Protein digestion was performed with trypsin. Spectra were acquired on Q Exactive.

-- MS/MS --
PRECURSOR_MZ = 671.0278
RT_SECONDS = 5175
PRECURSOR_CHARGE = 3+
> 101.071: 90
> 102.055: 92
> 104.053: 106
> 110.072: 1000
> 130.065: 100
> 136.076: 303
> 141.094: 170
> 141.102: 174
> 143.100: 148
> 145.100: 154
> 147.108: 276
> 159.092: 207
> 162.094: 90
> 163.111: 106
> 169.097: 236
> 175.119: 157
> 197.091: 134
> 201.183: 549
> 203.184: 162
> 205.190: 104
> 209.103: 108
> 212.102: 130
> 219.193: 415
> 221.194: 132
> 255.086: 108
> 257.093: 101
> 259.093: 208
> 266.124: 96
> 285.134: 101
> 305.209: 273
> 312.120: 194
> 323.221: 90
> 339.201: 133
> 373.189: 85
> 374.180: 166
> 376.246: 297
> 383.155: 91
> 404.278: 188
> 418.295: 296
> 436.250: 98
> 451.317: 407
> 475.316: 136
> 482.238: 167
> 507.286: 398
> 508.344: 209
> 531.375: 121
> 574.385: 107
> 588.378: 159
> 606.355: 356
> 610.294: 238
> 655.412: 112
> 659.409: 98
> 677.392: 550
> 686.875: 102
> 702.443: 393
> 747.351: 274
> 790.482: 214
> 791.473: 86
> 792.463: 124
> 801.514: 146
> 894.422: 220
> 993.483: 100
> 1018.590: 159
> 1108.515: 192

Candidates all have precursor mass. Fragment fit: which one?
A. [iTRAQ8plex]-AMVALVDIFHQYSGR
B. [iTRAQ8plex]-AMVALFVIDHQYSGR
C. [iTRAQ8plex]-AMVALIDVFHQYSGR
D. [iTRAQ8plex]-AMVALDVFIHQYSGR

(C)

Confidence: 99%
Fragment matches: Imm-Q at 101.071, Imm-M at 104.053, Imm-H at 110.072, Imm-Y at 136.076, y1 at 175.119, y6++ at 374.180, b1 at 376.246, y4 at 482.238, b2 at 507.286, b3 at 606.355, y5 at 610.294, b4 at 677.392, y6 at 747.351, b5 at 790.482, y7 at 894.422, y8 at 993.483, b7 at 1018.590, y9 at 1108.515